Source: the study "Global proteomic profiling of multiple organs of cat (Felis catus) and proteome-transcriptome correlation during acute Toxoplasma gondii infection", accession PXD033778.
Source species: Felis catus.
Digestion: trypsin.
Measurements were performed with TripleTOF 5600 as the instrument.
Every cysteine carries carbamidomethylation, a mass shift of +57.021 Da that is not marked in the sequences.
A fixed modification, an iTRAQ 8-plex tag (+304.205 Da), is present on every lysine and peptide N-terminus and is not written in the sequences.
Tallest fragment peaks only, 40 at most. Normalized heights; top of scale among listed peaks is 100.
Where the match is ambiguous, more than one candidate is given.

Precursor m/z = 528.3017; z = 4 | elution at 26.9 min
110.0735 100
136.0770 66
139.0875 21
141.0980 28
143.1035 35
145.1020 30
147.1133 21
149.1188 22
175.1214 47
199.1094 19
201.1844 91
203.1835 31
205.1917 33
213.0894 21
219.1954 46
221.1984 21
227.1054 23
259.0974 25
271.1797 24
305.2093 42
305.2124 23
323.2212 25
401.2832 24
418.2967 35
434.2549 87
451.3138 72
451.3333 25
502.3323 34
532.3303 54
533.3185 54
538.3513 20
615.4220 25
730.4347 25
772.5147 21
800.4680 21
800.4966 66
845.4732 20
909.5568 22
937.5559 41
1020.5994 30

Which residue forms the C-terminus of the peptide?
That is arginine (R).

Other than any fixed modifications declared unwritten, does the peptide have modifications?
No, none to report.

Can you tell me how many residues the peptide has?
15 residues in total.

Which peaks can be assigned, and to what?
H immonium (110.0735), b_4 (800.4966), y_1 (175.1214), b_5 (937.5559), y_4 (502.3323), b_6-H2O (1020.5994), y_6 (730.4347), y_5 (615.4220), y_2-NH3 (271.1797), y_3 (401.2832), tag ion (305.2124), a_5 (909.5568), y_7 (845.4732)

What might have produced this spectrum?
RLPEHTQVDDLTLLR
Match confidence: 99%
Competing matches: none

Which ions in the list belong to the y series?
y1, y3, y4, y5, y6 and y7.

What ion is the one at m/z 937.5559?
The m/z 937.5559 peak is b_5, meaning the first 5 residues (RLPEH), charge 1+.

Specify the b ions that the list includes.
b4 and b5.

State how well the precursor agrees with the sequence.
Calculated m/z 528.3035 implies an error of -3.4 ppm.